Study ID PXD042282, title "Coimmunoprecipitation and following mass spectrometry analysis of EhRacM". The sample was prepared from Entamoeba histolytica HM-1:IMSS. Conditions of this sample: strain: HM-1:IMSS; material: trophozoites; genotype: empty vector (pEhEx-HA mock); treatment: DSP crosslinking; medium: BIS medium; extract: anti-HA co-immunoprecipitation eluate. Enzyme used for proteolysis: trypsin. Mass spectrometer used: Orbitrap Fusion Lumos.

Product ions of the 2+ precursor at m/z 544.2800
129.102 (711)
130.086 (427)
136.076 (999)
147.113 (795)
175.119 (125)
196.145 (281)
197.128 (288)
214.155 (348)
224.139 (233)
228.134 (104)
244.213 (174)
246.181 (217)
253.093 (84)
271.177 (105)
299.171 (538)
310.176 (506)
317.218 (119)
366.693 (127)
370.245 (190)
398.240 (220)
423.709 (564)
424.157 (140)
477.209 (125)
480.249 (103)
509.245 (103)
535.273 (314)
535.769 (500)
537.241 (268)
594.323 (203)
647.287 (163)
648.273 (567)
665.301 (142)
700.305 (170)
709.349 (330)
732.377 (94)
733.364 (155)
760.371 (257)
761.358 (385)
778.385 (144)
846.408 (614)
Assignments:
ion	m/z
y1-H2O	129.102
y1-NH3	130.086
imm Y	136.076
y1	147.113
a2	214.155
b2-H2O	224.139
internal NI	228.134
internal HD	253.093
y2	310.176
y7^2	423.709
internal HDGN	424.157
b4-NH3	477.209
y8^2	480.249
prec-H2O^2	535.273
prec-NH3^2	535.769
y5	594.323
b6-H2O	647.287
b6-NH3	648.273
b6	665.301
y6	709.349
b7-H2O	760.371
b7-NH3	761.358
b7	778.385
y7	846.408
ID: QLHDGNIYK 99%
PTMs: none
Elemental formula: C48H74N14O15
Explained intensity: 73%
Bond coverage: 7 of 8
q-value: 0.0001
Protein: UDP-glucose:glycoprotein glucosyltransferase, putative (EHI_015280, C4M0W6)
Protein's organism: Entamoeba histolytica